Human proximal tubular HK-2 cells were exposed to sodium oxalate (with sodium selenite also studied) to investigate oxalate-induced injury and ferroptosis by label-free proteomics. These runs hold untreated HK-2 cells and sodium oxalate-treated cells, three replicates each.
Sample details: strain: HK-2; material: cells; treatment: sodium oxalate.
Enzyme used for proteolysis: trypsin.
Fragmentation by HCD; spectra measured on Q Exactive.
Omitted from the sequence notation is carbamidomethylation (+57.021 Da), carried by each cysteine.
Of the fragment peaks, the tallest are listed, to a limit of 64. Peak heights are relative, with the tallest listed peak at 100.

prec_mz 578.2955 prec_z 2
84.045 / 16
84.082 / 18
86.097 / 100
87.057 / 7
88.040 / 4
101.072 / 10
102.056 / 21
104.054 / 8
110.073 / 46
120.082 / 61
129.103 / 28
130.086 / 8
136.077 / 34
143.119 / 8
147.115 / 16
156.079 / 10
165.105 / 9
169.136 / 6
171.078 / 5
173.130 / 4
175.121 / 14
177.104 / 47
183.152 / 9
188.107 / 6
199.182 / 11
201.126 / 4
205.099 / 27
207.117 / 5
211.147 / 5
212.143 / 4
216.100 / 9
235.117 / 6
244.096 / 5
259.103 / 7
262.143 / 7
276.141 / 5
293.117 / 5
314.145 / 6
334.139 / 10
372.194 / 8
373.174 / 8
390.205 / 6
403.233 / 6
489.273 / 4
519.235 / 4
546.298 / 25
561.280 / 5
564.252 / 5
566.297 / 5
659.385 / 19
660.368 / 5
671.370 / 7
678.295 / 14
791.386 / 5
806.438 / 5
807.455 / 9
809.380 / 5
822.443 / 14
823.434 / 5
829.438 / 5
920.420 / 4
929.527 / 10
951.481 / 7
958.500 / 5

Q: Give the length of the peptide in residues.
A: Peptide length = 10 residues.

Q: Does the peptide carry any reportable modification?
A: No, there is none to report.

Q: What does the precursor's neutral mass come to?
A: 1154.576 Da, i.e. (m/z − 1.00728) × 2.

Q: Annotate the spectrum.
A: 147.115 is y1 +K, 262.143 is y2 +D, 390.205 is y3 +Q, 489.273 is y4 +V, 546.298 is y5 +G, 659.385 is y6 +L, 822.443 is y7 +Y, 951.481 is y8 +E, 205.099 is b2 +GF, 334.139 is b3 +E, 129.103 is y1-H2O, 130.086 is y1-NH3, 372.194 is y3-H2O, 373.174 is y3-NH3, 177.104 is a2, 216.100 is int. QD-CO, 244.096 is int. QD, 293.117 is int. EY, 84.045 is immonium E-H2O, 84.082 is immonium K-NH3, 86.097 is immonium L/I, 88.040 is immonium D, 101.072 is immonium Q, 102.056 is immonium E, 120.082 is immonium F, 136.077 is immonium Y

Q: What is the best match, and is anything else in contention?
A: GFEYLGVQDK, confident, 99%

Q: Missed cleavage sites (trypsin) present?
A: Missed cleavages: none.

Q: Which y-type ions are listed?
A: y1, y2, y3, y4, y5, y6, y7 and y8.

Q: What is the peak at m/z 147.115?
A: m/z 147.115 represents y1, namely the last residue (K), charge 1+.